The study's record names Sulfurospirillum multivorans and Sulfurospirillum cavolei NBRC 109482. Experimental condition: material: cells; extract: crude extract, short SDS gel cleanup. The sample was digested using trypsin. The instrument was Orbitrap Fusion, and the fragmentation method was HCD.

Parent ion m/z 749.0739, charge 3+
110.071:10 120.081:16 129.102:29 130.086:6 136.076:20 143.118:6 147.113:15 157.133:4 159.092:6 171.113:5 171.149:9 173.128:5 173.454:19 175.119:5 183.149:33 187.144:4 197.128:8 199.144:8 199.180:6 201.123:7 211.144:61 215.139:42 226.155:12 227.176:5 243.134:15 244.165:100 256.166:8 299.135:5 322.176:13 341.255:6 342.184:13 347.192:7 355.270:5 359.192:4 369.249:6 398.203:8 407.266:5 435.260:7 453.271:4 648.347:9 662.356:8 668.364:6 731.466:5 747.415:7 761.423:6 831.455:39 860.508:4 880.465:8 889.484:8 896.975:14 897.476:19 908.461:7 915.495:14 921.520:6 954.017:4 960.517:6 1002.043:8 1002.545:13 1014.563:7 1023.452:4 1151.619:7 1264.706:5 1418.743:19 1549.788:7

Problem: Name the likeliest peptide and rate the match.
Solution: ELPLMPSNVLHVGWSIIDPK, secure, 99%

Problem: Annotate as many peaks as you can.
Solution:
  110.071 Imm-H
  129.102 y1-H2O
  130.086 y1-NH3
  147.113 y1
  159.092 Imm-W
  173.128 int. SI-CO
  183.149 int. LP-CO
  199.180 int. II-CO
  201.123 int. SI
  211.144 int. LP
  215.139 a2
  226.155 y2-H2O
  227.176 int. II
  243.134 b2
  244.165 y2
  299.135 int. PSN
  322.176 b3-H2O
  342.184 int. PLM
  359.192 y3
  398.203 int. PSNV
  435.260 b4-H2O
  453.271 b4
  648.347 int. PSNVLH
  668.364 y18^3
  831.455 y15^2
  896.975 y16^2
  897.476 y8-H2O
  915.495 y8
  1002.043 y18^2
  1002.545 y18^2 13C
  1014.563 y9
  1151.619 y10
  1264.706 y11